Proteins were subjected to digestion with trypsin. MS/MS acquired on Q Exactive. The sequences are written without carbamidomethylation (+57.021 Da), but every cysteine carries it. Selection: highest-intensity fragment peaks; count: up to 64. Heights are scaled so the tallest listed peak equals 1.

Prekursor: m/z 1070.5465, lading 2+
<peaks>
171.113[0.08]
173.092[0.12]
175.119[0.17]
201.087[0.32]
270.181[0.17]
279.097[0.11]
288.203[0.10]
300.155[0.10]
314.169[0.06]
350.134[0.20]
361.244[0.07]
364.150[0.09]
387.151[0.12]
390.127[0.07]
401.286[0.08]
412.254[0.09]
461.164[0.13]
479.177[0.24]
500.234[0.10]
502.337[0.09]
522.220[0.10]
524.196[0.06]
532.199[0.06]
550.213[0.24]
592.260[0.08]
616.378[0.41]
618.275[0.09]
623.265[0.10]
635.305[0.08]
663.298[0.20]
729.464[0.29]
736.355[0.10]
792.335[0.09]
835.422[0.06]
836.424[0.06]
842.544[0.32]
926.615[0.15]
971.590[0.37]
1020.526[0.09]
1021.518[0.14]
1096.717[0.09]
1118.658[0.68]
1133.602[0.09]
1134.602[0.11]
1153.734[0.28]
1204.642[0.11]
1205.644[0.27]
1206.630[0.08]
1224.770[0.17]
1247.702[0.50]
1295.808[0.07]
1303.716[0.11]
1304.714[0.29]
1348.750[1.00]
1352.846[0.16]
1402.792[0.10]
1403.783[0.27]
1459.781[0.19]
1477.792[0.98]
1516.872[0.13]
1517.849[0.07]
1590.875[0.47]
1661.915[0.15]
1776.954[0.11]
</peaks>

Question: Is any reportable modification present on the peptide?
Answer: The answer is no.

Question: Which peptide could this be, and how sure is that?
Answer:
1) AEYDALETEFELINTLLR (confident, 99%)

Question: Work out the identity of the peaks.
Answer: 173.092 -> a2, 175.119 -> y1, 201.087 -> b2, 279.097 -> internal YD, 288.203 -> y2, 300.155 -> internal DAL, 314.169 -> internal ALE, 350.134 -> internal YDA, 364.150 -> b3, 401.286 -> y3, 461.164 -> b4-18, 479.177 -> b4, 502.337 -> y4, 522.220 -> a5, 532.199 -> b5-18, 550.213 -> b5, 616.378 -> y5, 635.305 -> a6, 663.298 -> b6, 729.464 -> y6, 792.335 -> b7, 842.544 -> y7, 971.590 -> y8, 1118.658 -> y9, 1247.702 -> y10, 1348.750 -> y11, 1459.781 -> y12-18, 1477.792 -> y12, 1590.875 -> y13, 1661.915 -> y14, 1776.954 -> y15